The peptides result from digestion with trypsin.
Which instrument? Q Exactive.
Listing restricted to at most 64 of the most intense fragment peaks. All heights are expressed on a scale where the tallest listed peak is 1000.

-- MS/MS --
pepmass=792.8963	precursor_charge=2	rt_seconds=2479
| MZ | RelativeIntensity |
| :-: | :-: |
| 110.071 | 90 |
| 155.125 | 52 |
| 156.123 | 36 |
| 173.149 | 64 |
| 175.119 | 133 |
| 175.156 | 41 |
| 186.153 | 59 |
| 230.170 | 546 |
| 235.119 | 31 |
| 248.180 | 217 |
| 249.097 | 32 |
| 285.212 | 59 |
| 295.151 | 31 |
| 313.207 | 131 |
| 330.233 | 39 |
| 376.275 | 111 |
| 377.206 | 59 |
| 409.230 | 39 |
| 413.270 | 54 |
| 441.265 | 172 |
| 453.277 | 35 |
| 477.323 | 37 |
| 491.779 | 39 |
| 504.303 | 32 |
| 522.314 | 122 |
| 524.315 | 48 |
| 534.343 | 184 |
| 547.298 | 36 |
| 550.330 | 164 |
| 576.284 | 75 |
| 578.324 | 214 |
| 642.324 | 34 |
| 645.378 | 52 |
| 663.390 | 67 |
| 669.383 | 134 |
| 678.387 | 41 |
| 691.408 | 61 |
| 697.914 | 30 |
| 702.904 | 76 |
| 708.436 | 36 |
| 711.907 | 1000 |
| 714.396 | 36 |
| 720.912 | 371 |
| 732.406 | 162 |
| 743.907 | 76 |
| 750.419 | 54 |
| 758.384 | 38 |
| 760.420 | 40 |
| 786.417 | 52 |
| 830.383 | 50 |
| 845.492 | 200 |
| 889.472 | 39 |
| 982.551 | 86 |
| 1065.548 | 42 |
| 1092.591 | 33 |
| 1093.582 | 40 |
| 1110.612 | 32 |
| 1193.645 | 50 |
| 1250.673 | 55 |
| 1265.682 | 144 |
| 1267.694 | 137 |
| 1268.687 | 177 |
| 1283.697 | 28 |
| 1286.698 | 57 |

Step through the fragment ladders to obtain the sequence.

Taking the precursor at m/z 792.8963 with its charge of 2+, we get a neutral mass of 1583.778 Da.

From the C-terminus, the y series, with water plus one proton (19.018) as its origin:
y1 376.275: +357.257 = K(+229.16)
y2 477.323: +101.048 = T
y3 534.343: +57.020 = G
y4 663.390: +129.047 = E
y5 830.383: +166.993 = S(+79.97)
From the last y ion up to MH+: 754.40 = residues left unassigned

b ladder from the N-terminus, baseline proton = 1.007:
b1 377.206: +376.199 = M(+15.99) with the terminal +229.16
b3 642.324: +265.118 = a gap that may be H + Q (this step gives no order)

Between the cleavages of b 642.324 and y 830.383, by the precursor mass: 113.09 = L/I

The steps fix [TMT6plex]-M[Oxidation]{265.118}LS[Phospho]EGTK[TMT6plex], where a mass stands for residues that they leave open. L stands for leucine or isoleucine, which have the same mass.

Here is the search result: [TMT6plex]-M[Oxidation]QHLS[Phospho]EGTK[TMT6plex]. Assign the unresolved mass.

QH accounts for the 265.118 gap (calc. 265.117).
Whole peptide: calculated 1583.778 Da, measured 1583.778.

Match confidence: 0.99
Interpreted peaks: imm H at 110.071 | cleaved tag at 230.170 | y1+ at 376.275 | b1+ at 377.206 | b2-CH4SO+ at 441.265 | y2+ at 477.323 | y7-H3PO4++ at 491.779 | y3+ at 534.343 | b3-CH4SO+ at 578.324 | b3+ at 642.324 | y4-H2O+ at 645.378 | y4+ at 663.390 | b4-CH4SO+ at 691.408 | y5-H3PO4+ at 732.406 | p-H3PO4++ at 743.907 | y5+ at 830.383 | y6-H3PO4+ at 845.492 | y7-H3PO4+ at 982.551 | y8-H3PO4+ at 1110.612